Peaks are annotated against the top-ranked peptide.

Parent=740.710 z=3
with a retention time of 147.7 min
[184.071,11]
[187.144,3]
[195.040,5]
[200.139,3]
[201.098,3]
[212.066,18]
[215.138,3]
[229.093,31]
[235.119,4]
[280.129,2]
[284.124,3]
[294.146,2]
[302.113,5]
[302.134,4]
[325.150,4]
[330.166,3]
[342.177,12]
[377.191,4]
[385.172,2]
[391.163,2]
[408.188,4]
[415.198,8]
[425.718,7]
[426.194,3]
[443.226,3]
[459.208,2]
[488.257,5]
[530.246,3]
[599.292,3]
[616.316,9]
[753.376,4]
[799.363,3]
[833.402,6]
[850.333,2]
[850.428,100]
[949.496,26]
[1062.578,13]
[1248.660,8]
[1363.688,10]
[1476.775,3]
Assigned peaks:
187.144,int(LT-CO)
201.098,a2
212.066,b2-NH3
215.138,int(LT)
229.093,b2
235.119,int(PH)
284.124,int(TAE-H2O)
302.113,int(DW)
302.134,int(TAE)
325.150,b3-NH3
330.166,int(TID)
342.177,b3
377.191,y6^2+
415.198,int(IDW)
425.718,y7^2+
426.194,b4-NH3
443.226,b4
459.208,int(ETID)
488.257,y4
599.292,y5-NH3
616.316,y5
753.376,y6
833.402,y7-NH3
850.428,y7
949.496,y8
1062.578,y9
1248.660,y10
1363.688,y11
1476.775,y12
Candidate: NNLTAETIDWLVPHQANQR
P(correct): 99%
PTMs: none
Calculated monoisotopic mass: 2219.1083 Da
Cleavages seen: 12 of 18
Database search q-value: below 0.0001
Source protein: Beta-ketoacyl-[acyl-carrier-protein] synthase III (fabH, Q8KAP2)
Residues whose order the peaks leave open: A5-T7, A16-R19

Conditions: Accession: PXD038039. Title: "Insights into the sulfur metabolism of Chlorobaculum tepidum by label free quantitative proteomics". The sample derives from Chlorobaculum tepidum TLS. Sample details: material: whole cell lysate; time: 40 hours post incubation. Protease: trypsin. Dissociation method: HCD.